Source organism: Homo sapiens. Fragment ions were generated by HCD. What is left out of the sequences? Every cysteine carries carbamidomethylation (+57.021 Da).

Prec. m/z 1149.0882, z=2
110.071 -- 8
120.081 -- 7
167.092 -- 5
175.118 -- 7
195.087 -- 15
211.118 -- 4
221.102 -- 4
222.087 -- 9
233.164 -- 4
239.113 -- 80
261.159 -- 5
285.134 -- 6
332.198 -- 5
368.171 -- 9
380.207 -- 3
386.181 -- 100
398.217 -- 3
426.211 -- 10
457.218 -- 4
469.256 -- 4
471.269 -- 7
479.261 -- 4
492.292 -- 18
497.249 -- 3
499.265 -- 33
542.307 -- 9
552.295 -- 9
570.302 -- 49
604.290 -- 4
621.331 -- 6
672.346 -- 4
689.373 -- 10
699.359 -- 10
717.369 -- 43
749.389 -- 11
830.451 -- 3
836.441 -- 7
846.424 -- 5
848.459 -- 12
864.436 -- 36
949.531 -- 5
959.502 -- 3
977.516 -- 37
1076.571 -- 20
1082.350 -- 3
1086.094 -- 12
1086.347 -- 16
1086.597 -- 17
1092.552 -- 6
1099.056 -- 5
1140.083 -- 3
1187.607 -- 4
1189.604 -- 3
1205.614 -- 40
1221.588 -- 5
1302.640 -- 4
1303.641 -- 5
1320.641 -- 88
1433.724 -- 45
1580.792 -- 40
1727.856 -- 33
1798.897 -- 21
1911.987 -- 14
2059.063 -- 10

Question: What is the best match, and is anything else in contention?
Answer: THFLAFFLN[Deamidated]EVEVQEGFLR - 0.90

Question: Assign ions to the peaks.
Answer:
- y1, 175.118
- y4, 492.292
- y5, 621.331
- y6, 749.389
- y7, 848.459
- y9, 1076.571
- y10, 1205.614
- y12, 1433.724
- y13, 1580.792
- y14, 1727.856
- y15, 1798.897
- y16, 1911.987
- y17, 2059.063
- b2, 239.113
- b3, 386.181
- b4, 499.265
- b5, 570.302
- b6, 717.369
- b7, 864.436
- b8, 977.516
- b9, 1092.552
- b10, 1221.588
- y7-H2O, 830.451
- y10-H2O, 1187.607
- b2-H2O, 221.102
- b3-H2O, 368.171
- b5-H2O, 552.295
- b6-H2O, 699.359
- b7-H2O, 846.424
- b11-H2O, 1302.640
- b11-NH3, 1303.641
- a2, 211.118
- a4, 471.269
- a5, 542.307
- a6, 689.373
- a7, 836.441
- a8, 949.531
- p-H2O^2, 1140.083
- internal-FL-CO, 233.164
- internal-FL, 261.159
- internal-HF, 285.134
- internal-FLA, 332.198
- internal-HFL, 398.217
- internal-HFLA, 469.256
- internal-FLAF, 479.261
- imm(H), 110.071
- imm(F), 120.081

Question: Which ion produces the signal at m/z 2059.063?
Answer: Identity of m/z 2059.063: y17 - the last 17 residues (FLAFFLNEVEVQEGFLR), charge 1+.

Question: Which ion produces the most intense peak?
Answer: mz=386.181; ion=b3; description=the first 3 residues (THF), charge 1+

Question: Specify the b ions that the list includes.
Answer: b2, b3, b4, b5, b6, b7, b8, b9 and b10.

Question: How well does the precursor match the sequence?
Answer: The m/z should be 1149.0837 in theory, so the error is +3.9 ppm.